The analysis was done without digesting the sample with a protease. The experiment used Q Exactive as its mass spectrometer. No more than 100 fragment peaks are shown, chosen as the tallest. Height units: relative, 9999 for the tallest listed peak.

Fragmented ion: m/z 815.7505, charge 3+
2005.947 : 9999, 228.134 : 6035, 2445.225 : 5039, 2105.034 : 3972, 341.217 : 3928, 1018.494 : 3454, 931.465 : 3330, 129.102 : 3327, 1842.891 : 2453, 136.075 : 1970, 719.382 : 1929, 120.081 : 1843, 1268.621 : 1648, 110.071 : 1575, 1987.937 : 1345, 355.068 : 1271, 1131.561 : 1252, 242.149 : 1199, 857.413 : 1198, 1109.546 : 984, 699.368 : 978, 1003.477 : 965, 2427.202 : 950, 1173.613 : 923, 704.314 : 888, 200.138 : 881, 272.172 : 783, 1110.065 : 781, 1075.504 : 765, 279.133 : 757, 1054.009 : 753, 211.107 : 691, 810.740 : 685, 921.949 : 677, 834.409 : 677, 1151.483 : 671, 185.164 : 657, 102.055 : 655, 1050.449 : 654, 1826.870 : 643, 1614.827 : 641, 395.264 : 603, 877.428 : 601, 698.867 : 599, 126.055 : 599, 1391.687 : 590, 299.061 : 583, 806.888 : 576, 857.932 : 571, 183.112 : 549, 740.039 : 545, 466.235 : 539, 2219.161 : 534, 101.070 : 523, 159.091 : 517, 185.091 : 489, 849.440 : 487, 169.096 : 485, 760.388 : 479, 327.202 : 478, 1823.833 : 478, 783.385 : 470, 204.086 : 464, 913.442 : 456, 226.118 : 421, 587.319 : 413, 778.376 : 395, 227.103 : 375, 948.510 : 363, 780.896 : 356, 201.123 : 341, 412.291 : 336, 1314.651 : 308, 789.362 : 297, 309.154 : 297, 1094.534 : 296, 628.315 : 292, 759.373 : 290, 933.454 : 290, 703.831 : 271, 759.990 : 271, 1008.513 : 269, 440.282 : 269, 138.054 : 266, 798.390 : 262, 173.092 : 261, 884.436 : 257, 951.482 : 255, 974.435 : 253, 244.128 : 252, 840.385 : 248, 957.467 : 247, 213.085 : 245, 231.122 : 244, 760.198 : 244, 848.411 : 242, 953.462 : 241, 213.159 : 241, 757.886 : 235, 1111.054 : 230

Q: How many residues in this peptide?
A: 21 residues long.

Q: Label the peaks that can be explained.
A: 101.070 -> imm Q, 102.055 -> imm E, 110.071 -> imm H, 136.075 -> imm Y, 183.112 -> internal-LS-H2O, 185.091 -> internal-SP, 185.164 -> internal-LV-CO, 200.138 -> a2, 201.123 -> internal-LS, 211.107 -> b2-NH3, 213.085 -> internal-PD, 213.159 -> internal-LV, 228.134 -> b2, 244.128 -> internal-DK, 272.172 -> y2, 327.202 -> internal-NLV, 341.217 -> b3, 412.291 -> a4, 440.282 -> b4, 466.235 -> y8++, 698.867 -> y12++, 699.368 -> y12++ M+1, 719.382 -> y6, 740.039 -> y19+++, 757.886 -> b13++, 798.390 -> y14-NH3++, 834.409 -> y7, 848.411 -> y15-H2O++, 913.442 -> y8-H2O, 921.949 -> y16++, 931.465 -> y8, 1003.477 -> y17++, 1018.494 -> y9, 1109.546 -> y19++, 1131.561 -> y10, 1268.621 -> y11, 1314.651 -> b11, 1842.891 -> y16, 1987.937 -> y17-H2O, 2005.947 -> y17, 2105.034 -> y18, 2445.225 -> prec

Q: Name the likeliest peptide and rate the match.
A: {"LNLVYETTDKHLSPDGQYVPR": 0.99}